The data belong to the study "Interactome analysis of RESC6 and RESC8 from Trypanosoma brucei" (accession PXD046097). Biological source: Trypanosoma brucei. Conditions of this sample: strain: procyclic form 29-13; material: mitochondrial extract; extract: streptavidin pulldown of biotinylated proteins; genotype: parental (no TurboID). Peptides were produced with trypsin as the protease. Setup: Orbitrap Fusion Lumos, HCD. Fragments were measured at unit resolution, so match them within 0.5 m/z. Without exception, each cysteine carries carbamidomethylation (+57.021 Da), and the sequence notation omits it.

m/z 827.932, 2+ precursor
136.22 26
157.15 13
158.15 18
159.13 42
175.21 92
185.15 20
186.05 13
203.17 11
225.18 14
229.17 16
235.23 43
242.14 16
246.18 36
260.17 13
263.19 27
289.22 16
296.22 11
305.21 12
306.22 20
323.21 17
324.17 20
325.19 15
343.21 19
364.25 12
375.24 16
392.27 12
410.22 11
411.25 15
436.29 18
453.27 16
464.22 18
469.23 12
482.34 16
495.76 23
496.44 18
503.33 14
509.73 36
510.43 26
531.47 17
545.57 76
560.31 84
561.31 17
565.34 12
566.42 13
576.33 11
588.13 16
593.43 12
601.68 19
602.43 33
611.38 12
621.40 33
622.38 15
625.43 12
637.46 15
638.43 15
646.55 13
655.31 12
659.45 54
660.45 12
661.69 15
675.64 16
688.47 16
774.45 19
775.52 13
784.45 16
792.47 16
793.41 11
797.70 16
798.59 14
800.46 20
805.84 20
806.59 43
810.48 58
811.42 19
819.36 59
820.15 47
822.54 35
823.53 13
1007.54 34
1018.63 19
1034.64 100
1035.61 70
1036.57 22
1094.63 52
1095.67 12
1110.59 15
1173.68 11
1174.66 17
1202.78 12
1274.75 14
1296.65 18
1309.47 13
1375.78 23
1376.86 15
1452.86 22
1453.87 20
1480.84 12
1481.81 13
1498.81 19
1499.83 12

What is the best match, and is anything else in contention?
1) VYTTRPYHALFMR 0.99

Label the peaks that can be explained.
136.22: imm. Y
157.15: y1-H2O+
158.15: y1-NH3+
175.21: y1+
235.23: a2+
263.19: b2+
289.22: y2-NH3+
306.22: y2+
364.25: b3+
436.29: y3-NH3+
453.27: y3+
509.73: b8++
545.57: b9++
566.42: y4+
593.43: a5+
621.40: b5+
622.38: b5+ 13C
637.46: y5+
646.55: y10++
774.45: y6+
819.36: precursor-H2O++
1018.63: b8+
1034.64: y8+
1035.61: y8+ 13C
1173.68: y9-NH3+
1202.78: b10+
1274.75: y10-NH3+
1375.78: y11-NH3+
1376.86: y11-NH3+ 13C
1480.84: b12+
1481.81: b12+ 13C

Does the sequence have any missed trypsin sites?
It has none.

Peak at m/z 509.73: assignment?
m/z 509.73 is labelled b8++, which refers to the first 8 residues (VYTTRPYH), charge 2+.